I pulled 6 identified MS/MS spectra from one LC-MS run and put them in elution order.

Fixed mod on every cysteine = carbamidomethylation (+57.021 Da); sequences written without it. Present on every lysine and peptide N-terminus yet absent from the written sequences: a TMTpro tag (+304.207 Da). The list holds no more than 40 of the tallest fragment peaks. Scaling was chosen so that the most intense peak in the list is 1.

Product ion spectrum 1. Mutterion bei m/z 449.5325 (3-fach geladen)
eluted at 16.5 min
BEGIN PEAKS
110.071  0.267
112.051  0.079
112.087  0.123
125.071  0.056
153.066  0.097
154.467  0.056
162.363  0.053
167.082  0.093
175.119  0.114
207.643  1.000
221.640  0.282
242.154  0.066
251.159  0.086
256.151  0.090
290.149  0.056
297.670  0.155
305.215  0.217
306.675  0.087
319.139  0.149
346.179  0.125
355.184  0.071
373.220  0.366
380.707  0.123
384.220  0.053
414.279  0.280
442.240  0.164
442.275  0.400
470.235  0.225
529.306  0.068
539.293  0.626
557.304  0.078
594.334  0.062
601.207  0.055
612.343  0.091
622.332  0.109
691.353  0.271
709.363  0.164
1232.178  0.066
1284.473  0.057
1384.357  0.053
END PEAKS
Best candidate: HST(ph)PS(ph)PTR - fairly confident; else HS(ph)TPS(ph)PTR - doubtful
Same sequence; the site is what is uncertain.
Interpreted peaks under the best match: 110.071 immonium H, 112.087 immonium R-NH3, 175.119 y1+, 221.640 b1++, 256.151 b2-H2O++, 305.215 tag ion, 306.675 b3-H3PO4++, 319.139 y5++, 373.220 y3+, 414.279 a1+, 442.240 y4-H3PO4+, 442.275 b1+, 529.306 b2+, 539.293 y5-H3PO4+, 612.343 b3-H3PO4+

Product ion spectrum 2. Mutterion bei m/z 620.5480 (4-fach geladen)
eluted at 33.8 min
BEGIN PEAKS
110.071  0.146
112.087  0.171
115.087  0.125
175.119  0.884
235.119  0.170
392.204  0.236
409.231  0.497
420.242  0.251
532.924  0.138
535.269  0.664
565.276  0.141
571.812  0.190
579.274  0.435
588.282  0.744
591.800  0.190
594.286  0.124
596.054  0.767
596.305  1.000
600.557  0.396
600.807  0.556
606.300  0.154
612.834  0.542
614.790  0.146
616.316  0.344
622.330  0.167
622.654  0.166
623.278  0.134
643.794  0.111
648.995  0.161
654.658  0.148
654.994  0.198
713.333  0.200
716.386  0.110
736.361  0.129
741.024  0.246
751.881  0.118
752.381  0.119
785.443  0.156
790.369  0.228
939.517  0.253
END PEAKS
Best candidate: DDTSRYDERPGPS(ph)PLPHR - confident
Interpreted peaks: 110.071 immonium H, 112.087 immonium R-NH3, 175.119 y1+, 235.119 PH internal, 392.204 y3-NH3+, 409.231 y3+, 420.242 b1+, 532.924 b11+++, 535.269 b2+, 565.276 b12+++, 579.274 b7++, 596.054 prec-H3PO4++++, 596.305 prec-H3PO4++++ isotope, 612.834 y11-H3PO4++, 643.794 b8++, 713.333 b9-NH3++, 751.881 y13-H3PO4++, 752.381 y13-H3PO4++ isotope, 785.443 y7-H3PO4+, 790.369 b11-NH3++, 939.517 y9-H3PO4+

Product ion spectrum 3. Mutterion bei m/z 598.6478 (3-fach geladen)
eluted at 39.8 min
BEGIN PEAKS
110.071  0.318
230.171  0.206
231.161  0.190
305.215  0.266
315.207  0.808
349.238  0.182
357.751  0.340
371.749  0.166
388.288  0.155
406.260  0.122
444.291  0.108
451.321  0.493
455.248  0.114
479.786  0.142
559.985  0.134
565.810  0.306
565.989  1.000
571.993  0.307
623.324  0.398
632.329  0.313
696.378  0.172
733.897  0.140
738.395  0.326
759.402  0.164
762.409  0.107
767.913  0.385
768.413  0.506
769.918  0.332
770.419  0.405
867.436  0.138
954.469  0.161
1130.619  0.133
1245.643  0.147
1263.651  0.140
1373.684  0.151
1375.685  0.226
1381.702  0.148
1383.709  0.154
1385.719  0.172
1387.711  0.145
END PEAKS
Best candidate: RVS(ph)ISEGDDK - confident
Interpreted peaks: 231.161 b1++, 305.215 tag ion, 315.207 b3-H3PO4++, 371.749 b4-H3PO4++, 451.321 y1+, 455.248 b5-H2O++, 479.786 b6-H3PO4++, 565.810 b8-H3PO4++, 565.989 prec-H3PO4+++, 623.324 b9-H3PO4++, 738.395 y4+, 867.436 y5+, 954.469 y6+, 1130.619 b8-H3PO4+, 1245.643 b9-H3PO4+

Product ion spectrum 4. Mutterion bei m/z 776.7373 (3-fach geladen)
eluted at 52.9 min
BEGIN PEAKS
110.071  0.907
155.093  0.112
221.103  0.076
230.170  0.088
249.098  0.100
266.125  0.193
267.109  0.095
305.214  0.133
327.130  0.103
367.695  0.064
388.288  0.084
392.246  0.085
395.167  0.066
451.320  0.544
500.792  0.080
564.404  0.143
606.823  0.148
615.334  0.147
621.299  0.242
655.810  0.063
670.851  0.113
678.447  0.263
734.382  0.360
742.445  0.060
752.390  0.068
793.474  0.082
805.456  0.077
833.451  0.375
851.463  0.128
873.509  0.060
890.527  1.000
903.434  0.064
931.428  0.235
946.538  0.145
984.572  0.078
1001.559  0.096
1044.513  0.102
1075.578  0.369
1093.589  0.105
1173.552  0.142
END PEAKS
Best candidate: SCS(ph)LVLEHQPDNIK - fairly confident; else S(ph)CSLVLEHQPDNIK - doubtful
Same sequence; the site is what is uncertain.
Interpreted peaks under the best match: 110.071 immonium H, 249.098 EH-H2O internal, 266.125 HQ internal, 267.109 EH internal, 305.214 tag ion, 327.130 PDN internal, 392.246 b1+, 395.167 EHQ internal, 451.320 y1+, 500.792 y6-H2O++, 564.404 y2+, 606.823 b8-H3PO4++, 621.299 b3-H3PO4+, 655.810 b8++, 670.851 b9-H3PO4++, 678.447 y3+, 734.382 b4-H3PO4+, 793.474 y4+, 833.451 b5-H3PO4+, 873.509 y5-NH3+, 890.527 y5+, 903.434 a5+, 931.428 b5+, 946.538 b6-H3PO4+, 1001.559 y6-NH3+, 1044.513 b6+, 1075.578 b7-H3PO4+, 1173.552 b7+

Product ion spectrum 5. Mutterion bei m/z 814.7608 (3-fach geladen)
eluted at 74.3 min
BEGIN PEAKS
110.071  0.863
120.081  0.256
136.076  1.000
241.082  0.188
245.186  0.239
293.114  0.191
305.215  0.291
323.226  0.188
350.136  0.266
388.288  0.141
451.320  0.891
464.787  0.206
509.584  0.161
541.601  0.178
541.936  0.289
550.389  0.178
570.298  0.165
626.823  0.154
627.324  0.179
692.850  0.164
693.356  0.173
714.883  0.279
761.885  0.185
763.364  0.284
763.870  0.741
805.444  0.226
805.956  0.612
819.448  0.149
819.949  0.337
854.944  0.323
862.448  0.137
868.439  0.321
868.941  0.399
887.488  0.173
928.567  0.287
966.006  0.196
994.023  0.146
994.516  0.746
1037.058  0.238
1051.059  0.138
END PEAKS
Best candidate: LRRES(ph)PESEGPIYEGLIL - fairly confident
Interpreted peaks: 136.076 immonium Y, 245.186 y2+, 305.215 tag ion, 350.136 YEG internal, 464.787 b5-H3PO4++, 626.823 b7++, 627.324 b7++ isotope, 763.364 b10++, 819.448 b12-H3PO4++, 868.439 b12++, 868.941 b12++ isotope, 928.567 b5-H3PO4+, 994.023 b15-H3PO4++

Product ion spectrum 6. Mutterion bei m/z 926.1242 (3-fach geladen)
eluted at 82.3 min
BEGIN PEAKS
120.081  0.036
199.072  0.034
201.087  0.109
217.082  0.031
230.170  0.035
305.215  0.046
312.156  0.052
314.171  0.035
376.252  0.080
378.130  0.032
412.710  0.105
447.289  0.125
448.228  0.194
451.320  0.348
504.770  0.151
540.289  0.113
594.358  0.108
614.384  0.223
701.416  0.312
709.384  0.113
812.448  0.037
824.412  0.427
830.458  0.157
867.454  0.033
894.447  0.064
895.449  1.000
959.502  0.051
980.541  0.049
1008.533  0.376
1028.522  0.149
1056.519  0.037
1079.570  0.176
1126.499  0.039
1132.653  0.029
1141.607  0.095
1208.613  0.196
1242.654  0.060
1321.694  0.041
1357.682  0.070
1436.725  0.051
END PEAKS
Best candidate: AAFDDAIAELDTLS(ph)EESYK - confident
Interpreted peaks: 120.081 immonium F, 199.072 DT-H2O internal, 201.087 AE internal, 217.082 DT internal, 305.215 tag ion, 314.171 IAE internal, 376.252 b1+, 378.130 FDD internal, 447.289 b2+, 451.320 y1+, 594.358 b3+, 614.384 y2+, 701.416 y3+, 709.384 b4+, 812.448 y4-H2O+, 824.412 b5+, 830.458 y4+, 867.454 a6+, 895.449 b6+, 959.502 y5+, 980.541 a7+, 1008.533 b7+, 1028.522 y6-H3PO4+, 1079.570 b8+, 1126.499 y6+, 1141.607 y7-H3PO4+, 1208.613 b9+, 1242.654 y8-H3PO4+, 1321.694 b10+, 1357.682 y9-H3PO4+, 1436.725 b11+

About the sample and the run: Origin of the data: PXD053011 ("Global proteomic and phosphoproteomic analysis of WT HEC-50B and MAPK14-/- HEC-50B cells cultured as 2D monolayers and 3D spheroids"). Origin (species): Homo sapiens. Recorded for this sample: strain: HEC-50B; material: cells; time: 12 days culture; extract: phosphopeptides (Fe-NTA enrichment); mixed conditions: wild type and MAPK14 knockout, 2D monolayer and 3D spheroid; fraction: 3. Proteins were subjected to digestion with trypsin. Acquisition details: instrument Orbitrap Exploris 480, fragmentation HCD.